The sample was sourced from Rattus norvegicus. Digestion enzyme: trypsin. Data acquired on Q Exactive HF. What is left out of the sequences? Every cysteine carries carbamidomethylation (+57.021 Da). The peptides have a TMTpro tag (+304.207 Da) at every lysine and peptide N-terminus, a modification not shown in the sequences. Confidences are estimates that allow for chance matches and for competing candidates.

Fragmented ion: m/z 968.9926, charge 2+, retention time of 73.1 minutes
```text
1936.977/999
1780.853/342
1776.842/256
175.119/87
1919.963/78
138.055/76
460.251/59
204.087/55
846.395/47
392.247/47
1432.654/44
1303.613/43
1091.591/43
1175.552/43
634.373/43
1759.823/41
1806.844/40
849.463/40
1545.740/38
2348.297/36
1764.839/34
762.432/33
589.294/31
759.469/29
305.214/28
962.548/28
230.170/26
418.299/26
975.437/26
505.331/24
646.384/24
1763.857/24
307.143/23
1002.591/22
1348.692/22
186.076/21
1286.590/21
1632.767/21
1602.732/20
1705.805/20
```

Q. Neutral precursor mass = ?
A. Result 1935.971 Da; calc: (m/z − 1.00728) × 2.

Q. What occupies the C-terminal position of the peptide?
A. R (arginine).

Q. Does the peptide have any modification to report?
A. Yes: deamidation on N13.

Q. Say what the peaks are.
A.
| m/z | ion |
|---|---|
| 175.119 | y1 +R |
| 460.251 | y4 +GLN[Deamidated] |
| 589.294 | y5 +E |
| 846.395 | y7 +QE |
| 975.437 | y8 +E |
| 1175.552 | y10 +SI |
| 1303.613 | y11 +Q |
| 1432.654 | y12 +E |
| 1545.740 | y13 +I |
| 392.247 | b1 +S |
| 505.331 | b2 +I |
| 634.373 | b3 +E |
| 762.432 | b4 +Q |
| 849.463 | b5 +S |
| 962.548 | b6 +I |
| 1091.591 | b7 +E |
| 1348.692 | b9 +QE |
| 1286.590 | y11-17 |
| 1936.977 | precursor |
| 305.214 | whole tag |

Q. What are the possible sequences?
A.
1. SIEQSIEQEEGLN[Deamidated]R: 0.90

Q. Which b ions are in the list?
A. b1, b2, b3, b4, b5, b6, b7 and b9.

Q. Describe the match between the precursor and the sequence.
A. Computed m/z 968.9928, giving -0.2 ppm error.

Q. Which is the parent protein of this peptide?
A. Syntaxin-1A (Stx1a, P32851), residues 95 to 108.